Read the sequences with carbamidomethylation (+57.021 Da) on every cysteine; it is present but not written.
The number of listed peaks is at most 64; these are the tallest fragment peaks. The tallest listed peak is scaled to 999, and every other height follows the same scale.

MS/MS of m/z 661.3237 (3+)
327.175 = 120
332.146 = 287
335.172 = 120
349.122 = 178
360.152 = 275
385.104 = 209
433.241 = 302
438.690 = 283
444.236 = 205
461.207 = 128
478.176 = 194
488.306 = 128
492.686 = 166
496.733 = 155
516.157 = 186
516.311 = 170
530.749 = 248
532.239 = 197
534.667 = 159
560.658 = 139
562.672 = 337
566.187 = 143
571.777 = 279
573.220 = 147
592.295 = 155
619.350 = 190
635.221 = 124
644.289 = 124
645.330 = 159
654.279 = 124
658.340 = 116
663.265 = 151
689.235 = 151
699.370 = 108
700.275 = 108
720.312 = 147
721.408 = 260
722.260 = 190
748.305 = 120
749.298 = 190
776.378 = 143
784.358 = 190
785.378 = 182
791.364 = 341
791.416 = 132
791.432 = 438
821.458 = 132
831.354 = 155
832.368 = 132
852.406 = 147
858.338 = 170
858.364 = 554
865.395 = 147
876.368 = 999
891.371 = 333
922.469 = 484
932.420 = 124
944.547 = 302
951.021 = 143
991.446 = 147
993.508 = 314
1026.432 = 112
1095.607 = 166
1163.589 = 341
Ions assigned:
mz,ion
488.306,y4
619.350,y5
791.432,y7
922.469,y8
993.508,y9
478.176,b4
748.305,b7
876.368,b9
858.364,b9-H2O
720.312,a7
461.207,int. TMDI
Possible identities:
1. IGCM[+15.9949]VNGAGLAMATMDIIK - 90%
Modified residues: oxidation on M4; Formula: C82H144N22O26S4; Cleavages seen: 8 of 18; Protein: Succinate--CoA ligase [ADP-forming] subunit beta (sucC, B8GYZ1); Position in protein: 269-287; Precursor neutral mass: 1980.949 Da

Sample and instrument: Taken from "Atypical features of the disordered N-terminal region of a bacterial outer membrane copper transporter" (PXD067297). This one is from Caulobacter vibrioides NA1000. The digest was prepared with trypsin. Acquired on timsTOF Pro.